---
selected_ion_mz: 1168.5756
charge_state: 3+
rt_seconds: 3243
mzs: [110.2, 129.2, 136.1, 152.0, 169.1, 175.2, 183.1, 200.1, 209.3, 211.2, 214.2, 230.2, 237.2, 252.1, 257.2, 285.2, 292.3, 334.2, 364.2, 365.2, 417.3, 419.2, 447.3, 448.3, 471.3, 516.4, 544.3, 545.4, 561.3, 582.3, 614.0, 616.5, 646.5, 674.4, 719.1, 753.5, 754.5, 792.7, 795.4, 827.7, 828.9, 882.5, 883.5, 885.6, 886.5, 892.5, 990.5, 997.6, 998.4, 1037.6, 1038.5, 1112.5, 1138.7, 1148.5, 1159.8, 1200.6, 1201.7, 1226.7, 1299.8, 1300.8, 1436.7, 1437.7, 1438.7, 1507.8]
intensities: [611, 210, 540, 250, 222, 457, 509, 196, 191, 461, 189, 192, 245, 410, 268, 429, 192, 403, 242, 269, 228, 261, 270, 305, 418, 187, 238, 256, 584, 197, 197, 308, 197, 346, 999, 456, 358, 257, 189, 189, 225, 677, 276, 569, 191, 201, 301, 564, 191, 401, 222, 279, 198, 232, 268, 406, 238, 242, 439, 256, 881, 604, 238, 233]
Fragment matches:
- y1 +R, 175.2
- y3 +LE, 417.3
- y3++, 209.3
- y4 +Q, 545.4
- y5 +A, 616.5
- y6 +H, 753.5
- y7 +E, 882.5
- y8 +D, 997.6
- y9 +D, 1112.5
- y10 +N, 1226.7
- y10++, 614.0
- y13 +APL, 1507.8
- b2 +LP, 211.2
- b4 +VH, 447.3
- b5 +N, 561.3
- b6 +I, 674.4
- b9 +YAE, 1037.6
- b10 +Y, 1200.6
- b11 +V, 1299.8
- b13++ +HF, 792.7
- b15++ +AD, 885.6
- b3-H2O, 292.3
- b5-NH3, 544.3
- a2, 183.1
- a6, 646.5
- b7++ or a4, 419.2
- b12++ or y12++, 719.1
- y12 or b12, 1436.7
- immonium H, 110.2
- immonium Y, 136.1
- y7 M+1, 883.5
- y8 M+1, 998.4
- b9 M+1, 1038.5
- b10 M+1, 1201.7
- b11 M+1, 1300.8
Top hit: LPVHNIYAEYVHFADLNAPLNDDEHAQLER
Confidence in the match: firm, 99%
Lower-ranked matches: none
Mods: none
Matched intensity: 63%
Bond coverage: 19 of 29
Protein: Phosphoribosylformylglycinamidine synthase (purL, Q8XA46)
Position in protein: 28-57
Protein's organism: Escherichia coli
Order not fixed by the main ion series: L1-P2, V3-H4, Y7-E9, H12-F13, A14-D15, L16-N17, A18-L20, L28-E29

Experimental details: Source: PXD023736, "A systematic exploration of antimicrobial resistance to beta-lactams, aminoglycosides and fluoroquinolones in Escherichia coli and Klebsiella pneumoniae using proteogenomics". Organism of origin: Escherichia coli. Sample details: material: cell pellet; medium: Mueller-Hinton II broth; time: overnight culture. Proteins were digested with trypsin. For these measurements the instrument was Orbitrap Fusion Lumos and fragmentation was done by HCD. Low-resolution MS/MS; allow 0.5 m/z on fragment masses.